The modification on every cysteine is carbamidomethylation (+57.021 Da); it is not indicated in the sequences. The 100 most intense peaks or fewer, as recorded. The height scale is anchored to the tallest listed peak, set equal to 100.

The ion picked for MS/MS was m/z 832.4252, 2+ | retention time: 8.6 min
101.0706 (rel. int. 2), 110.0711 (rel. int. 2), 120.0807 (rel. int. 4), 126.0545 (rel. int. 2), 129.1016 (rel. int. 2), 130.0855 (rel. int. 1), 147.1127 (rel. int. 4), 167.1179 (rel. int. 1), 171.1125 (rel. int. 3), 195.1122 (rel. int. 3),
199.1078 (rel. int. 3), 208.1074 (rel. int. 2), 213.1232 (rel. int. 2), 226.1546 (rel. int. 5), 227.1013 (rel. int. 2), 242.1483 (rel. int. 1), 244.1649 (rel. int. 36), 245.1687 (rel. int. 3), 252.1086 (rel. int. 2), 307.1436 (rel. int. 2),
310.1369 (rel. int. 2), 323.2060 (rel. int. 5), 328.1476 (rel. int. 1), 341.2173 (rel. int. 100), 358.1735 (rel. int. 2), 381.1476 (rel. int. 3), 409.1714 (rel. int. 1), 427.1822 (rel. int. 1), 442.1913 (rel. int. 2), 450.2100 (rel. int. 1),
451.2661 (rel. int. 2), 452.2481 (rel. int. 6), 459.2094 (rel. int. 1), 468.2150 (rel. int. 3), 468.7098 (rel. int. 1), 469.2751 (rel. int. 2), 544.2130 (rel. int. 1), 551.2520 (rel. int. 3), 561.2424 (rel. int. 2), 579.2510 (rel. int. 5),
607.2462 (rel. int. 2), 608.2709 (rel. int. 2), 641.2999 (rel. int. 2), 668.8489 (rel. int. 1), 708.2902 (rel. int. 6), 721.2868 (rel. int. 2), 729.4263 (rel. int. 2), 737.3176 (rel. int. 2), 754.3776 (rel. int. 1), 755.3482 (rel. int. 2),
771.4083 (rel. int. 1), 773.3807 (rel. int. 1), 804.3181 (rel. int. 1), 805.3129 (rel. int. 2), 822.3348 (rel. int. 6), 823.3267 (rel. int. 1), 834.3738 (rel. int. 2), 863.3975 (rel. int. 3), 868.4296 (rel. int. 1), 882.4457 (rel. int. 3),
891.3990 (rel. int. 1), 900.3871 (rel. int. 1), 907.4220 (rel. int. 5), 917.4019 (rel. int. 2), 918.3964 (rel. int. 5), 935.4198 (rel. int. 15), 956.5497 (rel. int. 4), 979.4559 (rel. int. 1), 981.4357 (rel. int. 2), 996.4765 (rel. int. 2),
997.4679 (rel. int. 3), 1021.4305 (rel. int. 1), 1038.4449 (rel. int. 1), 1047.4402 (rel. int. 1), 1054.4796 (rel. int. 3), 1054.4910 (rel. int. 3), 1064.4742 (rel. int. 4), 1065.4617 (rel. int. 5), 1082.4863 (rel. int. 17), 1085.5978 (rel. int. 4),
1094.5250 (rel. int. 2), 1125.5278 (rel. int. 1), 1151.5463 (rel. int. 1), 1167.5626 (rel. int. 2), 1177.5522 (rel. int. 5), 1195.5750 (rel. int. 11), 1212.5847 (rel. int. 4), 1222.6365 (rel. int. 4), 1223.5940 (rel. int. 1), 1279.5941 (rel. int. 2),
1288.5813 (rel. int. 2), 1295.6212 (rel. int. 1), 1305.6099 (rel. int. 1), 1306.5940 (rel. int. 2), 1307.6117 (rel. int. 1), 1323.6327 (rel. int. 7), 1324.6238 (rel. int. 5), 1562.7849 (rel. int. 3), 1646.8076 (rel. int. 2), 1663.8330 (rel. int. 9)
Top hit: TPENHENLFLQPPK (confidence 0.99)
Modifications: none
Elemental formula: C75H114N20O23
Precursor mass error: -0.4 ppm
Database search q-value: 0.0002
Neutral mass: 1662.836 Da
Order not shown by the fragments: none
Fragment matches: 147.11 is y1+; 244.16 is y2+; 341.22 is y3+; 469.28 is y4+; 729.43 is y6+; 956.55 is y8+; 1085.60 is y9+; 1222.64 is y10+; 668.85 is y11++; 1562.78 is y13+; 199.11 is b2+; 328.15 is b3+; 442.19 is b4+; 579.25 is b5+; 708.29 is b6+; 822.33 is b7+; 935.42 is b8+; 468.22 is b8++; 1082.49 is b9+; 1195.58 is b10+; 1323.63 is b11+; 129.10 is y1-H2O+; 130.09 is y1-NH3+; 226.15 is y2-H2O+; 323.21 is y3-H2O+; 451.27 is y4-H2O+; 452.25 is y4-NH3+; 773.38 is y13-NH3++; 310.14 is b3-H2O+; 561.24 is b5-H2O+; 804.32 is b7-H2O+; 805.31 is b7-NH3+; 917.40 is b8-H2O+; 918.40 is b8-NH3+; 459.21 is b8-H2O++; 1064.47 is b9-H2O+; 1065.46 is b9-NH3+; 1177.55 is b10-H2O+; 1305.61 is b11-H2O+; 1306.59 is b11-NH3+; 171.11 is a2+; 551.25 is a5+; 907.42 is a8+; 1054.49 is a9+; 1663.83 is p+; 167.12 is int. PP-CO; 195.11 is int. PP; 227.10 is int. PE; 242.15 is int. LQ; 252.11 is int. NH; 381.15 is int. ENH; 607.25 is int. PENHE; 721.29 is int. PENHEN; 101.07 is Q immonium; 110.07 is H immonium; 120.08 is F immonium; 245.17 is y2+ 13C

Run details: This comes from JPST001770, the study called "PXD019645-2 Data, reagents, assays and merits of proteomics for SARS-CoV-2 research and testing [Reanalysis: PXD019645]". The digest was prepared with trypsin. The peptides were measured on Orbitrap Fusion Lumos.